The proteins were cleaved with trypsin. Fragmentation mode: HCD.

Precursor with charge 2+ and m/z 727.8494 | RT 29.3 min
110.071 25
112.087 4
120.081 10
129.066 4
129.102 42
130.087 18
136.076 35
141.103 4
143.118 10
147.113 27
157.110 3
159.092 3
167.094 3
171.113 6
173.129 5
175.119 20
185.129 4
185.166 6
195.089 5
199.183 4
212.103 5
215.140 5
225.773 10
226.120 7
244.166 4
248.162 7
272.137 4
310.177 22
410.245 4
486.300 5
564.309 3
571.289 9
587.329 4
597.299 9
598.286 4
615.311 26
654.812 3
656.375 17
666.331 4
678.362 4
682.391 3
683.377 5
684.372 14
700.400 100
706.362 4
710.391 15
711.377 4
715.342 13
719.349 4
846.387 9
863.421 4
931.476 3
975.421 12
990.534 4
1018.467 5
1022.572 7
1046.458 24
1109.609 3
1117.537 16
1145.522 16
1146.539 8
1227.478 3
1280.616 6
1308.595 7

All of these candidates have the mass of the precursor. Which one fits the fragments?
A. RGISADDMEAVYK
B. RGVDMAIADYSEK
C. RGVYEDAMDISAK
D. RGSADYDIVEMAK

Answer: A
Matching b and y ions: 8 for A, 2 for B, 2 for C and 2 for D.

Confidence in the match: 0.99
Fragment matches: 112.087 [R-NH3 immonium], 129.102 [y1-H2O], 130.087 [y1-NH3], 136.076 [Y immonium], 147.113 [y1], 310.177 [y2], 715.342 [b7], 719.349 [p-NH3++], 846.387 [b8], 975.421 [b9], 1018.467 [a10], 1046.458 [b10], 1117.537 [a11], 1145.522 [b11], 1308.595 [b12]